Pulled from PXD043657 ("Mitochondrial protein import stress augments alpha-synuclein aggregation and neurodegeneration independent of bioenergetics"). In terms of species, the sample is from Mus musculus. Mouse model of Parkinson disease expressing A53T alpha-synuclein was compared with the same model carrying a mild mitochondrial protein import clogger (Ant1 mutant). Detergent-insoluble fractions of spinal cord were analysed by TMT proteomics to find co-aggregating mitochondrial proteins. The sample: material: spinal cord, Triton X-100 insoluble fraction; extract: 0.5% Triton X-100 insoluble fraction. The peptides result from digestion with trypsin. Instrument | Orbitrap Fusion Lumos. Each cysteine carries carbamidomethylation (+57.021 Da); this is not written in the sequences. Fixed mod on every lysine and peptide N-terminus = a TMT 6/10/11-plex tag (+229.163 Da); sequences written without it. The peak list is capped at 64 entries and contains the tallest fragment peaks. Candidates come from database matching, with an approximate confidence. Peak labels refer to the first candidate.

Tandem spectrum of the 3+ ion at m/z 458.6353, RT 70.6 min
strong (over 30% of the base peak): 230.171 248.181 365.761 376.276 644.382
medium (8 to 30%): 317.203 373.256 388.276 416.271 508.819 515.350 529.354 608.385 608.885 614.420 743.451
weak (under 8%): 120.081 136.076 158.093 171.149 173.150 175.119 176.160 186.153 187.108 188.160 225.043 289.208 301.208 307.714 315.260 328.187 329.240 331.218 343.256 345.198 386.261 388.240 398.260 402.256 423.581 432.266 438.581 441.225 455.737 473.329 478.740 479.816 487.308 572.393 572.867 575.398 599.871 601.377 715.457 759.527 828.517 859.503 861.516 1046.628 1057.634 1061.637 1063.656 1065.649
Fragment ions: 230.171 cleaved tag, 289.208 a1, 307.714 y3-17(2+), 317.203 b1, 328.187 internal VLD, 365.761 y4(2+), 376.276 y1, 388.276 a2, 398.260 b2-18, 416.271 b2, 479.816 y6(2+), 515.350 y2-17, 529.354 b3, 614.420 y3-17, 644.382 b4, 715.457 a5, 743.451 b5, 828.517 y5-17
Proposed sequence: SVLDVVRK [secure, 99%]
Modifications: only the fixed ones
Chemical formula: C56[13C]8H114N14[15N]2O16
Cleavages seen: 6 of 7
Cleavage: one end was not made by the enzyme
Residues whose order the peaks leave open: V6-R7